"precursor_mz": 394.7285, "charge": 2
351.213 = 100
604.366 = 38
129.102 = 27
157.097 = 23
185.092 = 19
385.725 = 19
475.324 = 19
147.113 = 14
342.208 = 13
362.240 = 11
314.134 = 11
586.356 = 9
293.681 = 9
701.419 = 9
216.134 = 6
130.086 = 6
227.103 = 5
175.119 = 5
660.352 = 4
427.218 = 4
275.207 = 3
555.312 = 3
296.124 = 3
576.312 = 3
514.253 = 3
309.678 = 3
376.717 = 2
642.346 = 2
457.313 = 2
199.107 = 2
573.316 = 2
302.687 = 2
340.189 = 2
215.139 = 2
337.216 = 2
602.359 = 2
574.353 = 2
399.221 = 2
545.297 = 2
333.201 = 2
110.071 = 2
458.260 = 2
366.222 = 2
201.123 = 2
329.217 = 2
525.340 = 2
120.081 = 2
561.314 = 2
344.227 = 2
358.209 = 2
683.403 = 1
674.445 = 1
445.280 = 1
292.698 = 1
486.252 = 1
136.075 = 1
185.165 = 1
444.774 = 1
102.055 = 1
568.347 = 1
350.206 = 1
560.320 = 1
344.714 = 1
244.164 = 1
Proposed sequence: SPELSKK
Confidence: confident
Modified residues: none
Monoisotopic mass: 787.4440 Da
Intensity explained: 87%
Bonds covered: 6 of 6
Measured neutral mass: 787.442 Da
Ions assigned: [(147.113, "y1"), (275.207, "y2"), (362.240, "y3"), (475.324, "y4"), (604.366, "y5"), (302.687, "y5²⁺"), (701.419, "y6"), (351.213, "y6²⁺"), (185.092, "b2"), (314.134, "b3"), (427.218, "b4"), (514.253, "b5"), (642.346, "b6"), (129.102, "y1-H2O"), (130.086, "y1-NH3"), (344.227, "y3-H2O"), (457.313, "y4-H2O"), (586.356, "y5-H2O"), (293.681, "y5-H2O²⁺"), (683.403, "y6-H2O"), (342.208, "y6-H2O²⁺"), (296.124, "b3-H2O"), (157.097, "a2"), (399.221, "a4"), (486.252, "a5"), (385.725, "prec-H2O²⁺"), (199.107, "internal PE-CO"), (201.123, "internal LS"), (216.134, "internal SK"), (227.103, "internal PE"), (329.217, "internal LSK"), (340.189, "internal PEL"), (458.260, "internal ELSK"), (555.312, "internal PELSK"), (102.055, "E immonium")]

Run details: Conditions of this sample: run type: standard. Peptide fragmentation: HCD. Origin: chemical peptide synthesis.